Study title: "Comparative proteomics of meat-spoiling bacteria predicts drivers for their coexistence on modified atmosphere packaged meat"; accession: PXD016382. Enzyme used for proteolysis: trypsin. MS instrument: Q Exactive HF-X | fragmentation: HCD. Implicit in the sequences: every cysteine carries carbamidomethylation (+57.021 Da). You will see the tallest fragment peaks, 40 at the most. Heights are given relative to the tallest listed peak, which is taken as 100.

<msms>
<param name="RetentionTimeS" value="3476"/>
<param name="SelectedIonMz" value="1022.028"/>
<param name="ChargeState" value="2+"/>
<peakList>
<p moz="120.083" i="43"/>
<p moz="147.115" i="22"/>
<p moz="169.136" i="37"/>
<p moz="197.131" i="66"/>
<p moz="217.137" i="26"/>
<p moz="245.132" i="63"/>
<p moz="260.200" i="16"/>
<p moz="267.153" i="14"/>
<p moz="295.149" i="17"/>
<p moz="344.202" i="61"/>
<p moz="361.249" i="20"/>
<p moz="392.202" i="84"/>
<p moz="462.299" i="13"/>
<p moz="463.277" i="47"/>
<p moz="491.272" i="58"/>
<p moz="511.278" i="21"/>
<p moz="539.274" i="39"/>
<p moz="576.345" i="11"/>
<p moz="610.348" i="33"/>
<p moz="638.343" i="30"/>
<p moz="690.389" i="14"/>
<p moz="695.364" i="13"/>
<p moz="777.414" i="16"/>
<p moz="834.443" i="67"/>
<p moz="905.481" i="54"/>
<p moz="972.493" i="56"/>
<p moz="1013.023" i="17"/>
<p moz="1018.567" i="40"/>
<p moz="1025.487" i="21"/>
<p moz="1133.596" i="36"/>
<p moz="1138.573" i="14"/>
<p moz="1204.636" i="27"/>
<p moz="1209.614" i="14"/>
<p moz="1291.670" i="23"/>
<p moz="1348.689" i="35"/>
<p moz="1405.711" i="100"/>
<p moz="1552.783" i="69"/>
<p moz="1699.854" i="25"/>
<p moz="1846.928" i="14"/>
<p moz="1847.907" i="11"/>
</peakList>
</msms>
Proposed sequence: VPFFFGGSADLAGSNNTTIK
Confidence in the match: near certain
Chemical formula: C93H139N23O29 | Calculated monoisotopic mass: 2042.0109 Da | Bond coverage: 19 of 19 | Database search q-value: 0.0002 | Source protein: Transketolase (tkt, A0A1D2K664) | Species: Brochothrix thermosphacta
Assigned peaks: 1405.711 = y15 | 392.202 = PFF internal | 1552.783 = y16 | 834.443 = y8 | 197.131 = b2 | 245.132 = PF internal | 344.202 = b3 | 491.272 = b4 | 972.493 = y19 2+ | 905.481 = y9 | 463.277 = a4 | 120.083 = imm. F | 1018.567 = y10 | 539.274 = PFFF internal | 169.136 = a2 | 1133.596 = y11 | 1348.689 = y14 | 610.348 = a5 | 638.343 = b5 | 1204.636 = y12 | 217.137 = PF-CO internal | 1699.854 = y17 | 1291.670 = y13 | 147.115 = y1 | 1025.487 = b10 | 361.249 = y3 | 295.149 = FF internal | 1013.023 = parent-H2O 2+ | 260.200 = y2 | 777.414 = y7 | 267.153 = FF-CO internal | 1846.928 = y18 | 1209.614 = b12 | 1138.573 = b11 | 690.389 = y6 | 695.364 = b6 | 462.299 = y4 | 576.345 = y5